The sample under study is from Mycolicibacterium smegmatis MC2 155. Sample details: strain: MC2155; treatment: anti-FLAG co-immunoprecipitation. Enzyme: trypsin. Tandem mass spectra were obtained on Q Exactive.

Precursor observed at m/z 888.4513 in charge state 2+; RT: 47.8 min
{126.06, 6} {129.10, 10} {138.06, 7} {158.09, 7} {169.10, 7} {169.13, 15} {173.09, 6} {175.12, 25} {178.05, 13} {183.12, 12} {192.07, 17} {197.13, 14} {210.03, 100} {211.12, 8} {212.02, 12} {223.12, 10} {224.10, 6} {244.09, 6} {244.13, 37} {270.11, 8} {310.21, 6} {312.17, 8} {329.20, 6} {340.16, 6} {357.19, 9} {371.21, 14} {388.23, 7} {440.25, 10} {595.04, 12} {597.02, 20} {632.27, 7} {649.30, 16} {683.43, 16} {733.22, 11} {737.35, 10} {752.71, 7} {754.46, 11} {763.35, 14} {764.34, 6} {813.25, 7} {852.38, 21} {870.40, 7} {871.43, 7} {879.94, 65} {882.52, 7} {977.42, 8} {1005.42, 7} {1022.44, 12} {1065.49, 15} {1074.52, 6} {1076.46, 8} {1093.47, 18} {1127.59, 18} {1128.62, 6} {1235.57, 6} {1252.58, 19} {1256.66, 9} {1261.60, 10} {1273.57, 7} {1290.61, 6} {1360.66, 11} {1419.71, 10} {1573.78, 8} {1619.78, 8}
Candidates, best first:
#1 RAEYENMQAPVVGGVR (99%)
Modifications: none
Elemental formula: C75H122N24O24S
Mass error: +5.4 ppm
Intensity explained: 39%
Species: Mycolicibacterium smegmatis
Fragment ions: parent-NH3 2+ = 879.94, y1 = 175.12, y11 = 1127.59, b9 = 1093.47, y7 = 683.43, b5 = 649.30, a9 = 1065.49, b6 = 763.35, y4-NH3 = 371.21, b8 = 1022.44, y8 = 754.46, y13 = 1419.71, b3 = 357.19, y12 = 1256.66, b2-NH3 = 211.12, y15 = 1619.78, b9-NH3 = 1076.46, y4 = 388.23, b5-NH3 = 632.27, y9 = 882.52, b8-NH3 = 1005.42, y1-NH3 = 158.09, b3-NH3 = 340.16, a3 = 329.20